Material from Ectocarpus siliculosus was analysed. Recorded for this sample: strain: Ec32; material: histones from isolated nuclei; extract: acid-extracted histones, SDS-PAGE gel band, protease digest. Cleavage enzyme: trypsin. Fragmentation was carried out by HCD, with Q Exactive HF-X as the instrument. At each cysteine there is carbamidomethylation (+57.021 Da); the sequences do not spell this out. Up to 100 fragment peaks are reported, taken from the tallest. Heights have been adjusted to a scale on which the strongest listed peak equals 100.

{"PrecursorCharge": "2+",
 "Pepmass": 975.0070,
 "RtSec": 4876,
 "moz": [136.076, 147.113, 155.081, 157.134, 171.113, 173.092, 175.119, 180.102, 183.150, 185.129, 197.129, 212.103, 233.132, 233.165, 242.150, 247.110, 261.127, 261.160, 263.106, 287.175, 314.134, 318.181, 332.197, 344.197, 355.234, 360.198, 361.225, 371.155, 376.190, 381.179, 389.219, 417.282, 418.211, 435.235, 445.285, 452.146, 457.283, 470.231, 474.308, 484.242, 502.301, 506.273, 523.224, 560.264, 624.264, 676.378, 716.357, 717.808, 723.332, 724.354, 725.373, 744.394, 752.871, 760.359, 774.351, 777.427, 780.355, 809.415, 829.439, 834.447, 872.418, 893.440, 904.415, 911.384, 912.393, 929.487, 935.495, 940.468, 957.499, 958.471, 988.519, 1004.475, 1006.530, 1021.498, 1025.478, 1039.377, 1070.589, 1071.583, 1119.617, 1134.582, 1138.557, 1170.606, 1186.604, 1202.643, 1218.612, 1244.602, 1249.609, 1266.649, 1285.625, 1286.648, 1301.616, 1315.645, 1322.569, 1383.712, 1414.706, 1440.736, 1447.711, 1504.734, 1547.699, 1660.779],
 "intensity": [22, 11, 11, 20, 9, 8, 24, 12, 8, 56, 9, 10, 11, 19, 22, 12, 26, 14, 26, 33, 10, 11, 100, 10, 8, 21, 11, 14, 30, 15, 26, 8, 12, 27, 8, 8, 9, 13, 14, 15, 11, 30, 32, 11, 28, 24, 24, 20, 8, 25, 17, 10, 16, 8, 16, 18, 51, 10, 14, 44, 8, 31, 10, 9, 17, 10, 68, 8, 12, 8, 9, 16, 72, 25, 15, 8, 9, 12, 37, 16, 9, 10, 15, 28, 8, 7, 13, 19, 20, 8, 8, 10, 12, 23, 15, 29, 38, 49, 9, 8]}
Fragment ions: y1 at 147.113 | a2 at 157.134 | b2 at 185.129 | internal PTD at 314.134 | internal FLG at 318.181 | b3 at 332.197 | internal IQL at 355.234 | internal GPTD at 371.155 | y3 at 381.179 | b4 at 445.285 | a5 at 474.308 | b5 at 502.301 | y5-CH4SO at 560.264 | y5 at 624.264 | y7-CH4SO at 716.357 | y6 at 723.332 | y13^2+ at 724.354 | y14^2+ at 752.871 | y7 at 780.355 | y15^2+ at 809.415 | y8-CH4SO at 829.439 | y8 at 893.440 | y9-CH4SO at 957.499 | y9-NH3 at 1004.475 | y9 at 1021.498 | y10-CH4SO at 1070.589 | y10 at 1134.582 | y11 at 1249.609 | y13-CH4SO at 1383.712 | y14-CH4SO at 1440.736 | y13 at 1447.711 | y14 at 1504.734
Proposed peptide: ALFLGPTDIQLGVNESM[Oxidation]K
Est. probability: 0.99
Modifications: oxidation on M17
Precursor mass error: +1.0 ppm
Bond coverage: 13 of 17
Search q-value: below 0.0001
Protein: ornithine carbamoyltransferase (OTC, D8LLH5)
Order not fixed by the main ion series: A1-L2, P6-T7, N14-E15, S16-M17